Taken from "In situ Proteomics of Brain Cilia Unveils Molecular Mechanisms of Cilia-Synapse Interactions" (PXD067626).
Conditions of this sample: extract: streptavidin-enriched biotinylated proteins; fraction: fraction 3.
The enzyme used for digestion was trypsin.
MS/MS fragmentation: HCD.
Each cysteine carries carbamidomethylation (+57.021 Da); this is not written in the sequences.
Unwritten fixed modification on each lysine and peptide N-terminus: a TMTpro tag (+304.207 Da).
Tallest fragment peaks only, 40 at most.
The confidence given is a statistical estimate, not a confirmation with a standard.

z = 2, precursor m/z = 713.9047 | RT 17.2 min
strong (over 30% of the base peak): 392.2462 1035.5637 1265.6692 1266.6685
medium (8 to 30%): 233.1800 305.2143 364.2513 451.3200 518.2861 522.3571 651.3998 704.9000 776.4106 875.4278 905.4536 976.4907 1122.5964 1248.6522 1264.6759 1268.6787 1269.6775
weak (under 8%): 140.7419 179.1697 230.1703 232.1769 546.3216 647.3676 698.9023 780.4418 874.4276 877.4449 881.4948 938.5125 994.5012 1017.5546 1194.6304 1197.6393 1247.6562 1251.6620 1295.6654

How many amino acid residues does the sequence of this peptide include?
8 amino acid residues.

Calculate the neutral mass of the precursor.
With 1.00728 as the proton mass, (m/z − 1.00728) × 2 = 1425.795 Da.

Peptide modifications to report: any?
None to report.

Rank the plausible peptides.
SPGTEEAK (confidence 0.99)

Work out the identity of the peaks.
305.2143 tag ion, 364.2513 a(1), 392.2462 b(1), 451.3200 y(1), 518.2861 y(7)(2+), 522.3571 y(2), 546.3216 b(3), 647.3676 b(4), 651.3998 y(3), 704.9000 prec-H2O(2+), 776.4106 b(5), 780.4418 y(4), 881.4948 y(5), 905.4536 b(6), 938.5125 y(6), 976.4907 b(7), 1017.5546 y(7)-H2O, 1035.5637 y(7)

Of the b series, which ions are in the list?
b1, b3, b4, b5, b6 and b7.

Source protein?
[F-actin]-monooxygenase MICAL3 (Mical3, Q8CJ19), residues 1171 to 1178 (other genes whose proteins hold it: 1).

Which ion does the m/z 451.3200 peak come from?
m/z 451.3200: y(1), the last residue (K), charge 1+.

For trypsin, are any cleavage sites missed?
Missed sites: 0.